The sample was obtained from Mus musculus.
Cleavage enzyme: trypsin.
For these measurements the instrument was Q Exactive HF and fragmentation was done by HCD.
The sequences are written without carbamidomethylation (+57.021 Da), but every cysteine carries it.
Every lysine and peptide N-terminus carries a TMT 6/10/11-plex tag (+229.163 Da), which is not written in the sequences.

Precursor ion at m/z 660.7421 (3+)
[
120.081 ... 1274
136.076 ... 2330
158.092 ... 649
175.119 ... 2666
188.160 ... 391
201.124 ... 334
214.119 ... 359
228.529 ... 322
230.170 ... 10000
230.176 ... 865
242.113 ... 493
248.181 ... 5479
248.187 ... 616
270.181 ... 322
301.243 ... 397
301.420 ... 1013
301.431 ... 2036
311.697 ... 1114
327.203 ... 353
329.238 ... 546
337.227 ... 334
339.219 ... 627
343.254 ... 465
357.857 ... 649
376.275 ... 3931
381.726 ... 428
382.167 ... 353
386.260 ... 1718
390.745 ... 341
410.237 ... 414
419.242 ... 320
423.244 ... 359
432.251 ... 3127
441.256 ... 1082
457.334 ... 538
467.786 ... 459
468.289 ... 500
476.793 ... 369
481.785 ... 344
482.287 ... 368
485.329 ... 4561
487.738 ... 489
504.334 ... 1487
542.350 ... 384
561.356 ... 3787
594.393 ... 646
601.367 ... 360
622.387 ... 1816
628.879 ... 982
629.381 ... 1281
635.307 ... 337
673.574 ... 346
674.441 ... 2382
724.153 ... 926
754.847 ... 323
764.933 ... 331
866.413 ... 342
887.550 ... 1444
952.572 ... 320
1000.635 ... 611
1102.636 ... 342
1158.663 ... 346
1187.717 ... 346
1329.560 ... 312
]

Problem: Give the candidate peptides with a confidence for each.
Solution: VGVHTGTVLGGVLGQK
Confidence: 99%
Lower-ranked matches: nothing close

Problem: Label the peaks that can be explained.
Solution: 201.124 internal-TV | 214.119 internal-GGV | 230.170 whole tag | 270.181 internal-VLG | 301.243 a1 | 311.697 b4^2+ | 327.203 internal-VLGG | 329.238 b1 | 376.275 y1 | 381.726 b6-18^2+ | 386.260 b2 | 432.251 b7-18^2+ | 441.256 b7^2+ | 457.334 a3 | 481.785 b8-18^2+ | 482.287 b8-18^2+ isotope | 485.329 b3 | 504.334 y2 | 561.356 y3 | 594.393 a4 | 622.387 b4 | 674.441 y4 | 887.550 y7 | 1000.635 y8